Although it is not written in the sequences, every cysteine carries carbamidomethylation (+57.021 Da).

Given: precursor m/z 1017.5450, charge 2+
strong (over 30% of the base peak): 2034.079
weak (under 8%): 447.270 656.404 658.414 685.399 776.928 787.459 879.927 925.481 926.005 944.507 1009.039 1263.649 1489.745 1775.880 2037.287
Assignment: ALLKEESFGSQGEIVDALK, probability 90%
Chemical formula: C90H148N22O31
Mass error: +3.6 ppm
Share of listed intensity explained: 91%
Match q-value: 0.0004
Precursor neutral mass: 2033.075 Da
Peak annotations: parent (2034.08), b18(2+) (944.51), parent-NH3(2+) (1009.04), y7 (787.46), b14 (1489.75), y6 (658.41), y17(2+) (925.48), y12 (1263.65)

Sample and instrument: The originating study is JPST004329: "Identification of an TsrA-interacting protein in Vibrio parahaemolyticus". The sample: organism: Vibrio parahaemolyticus; strain: RIMD2210633. The protease used was trypsin.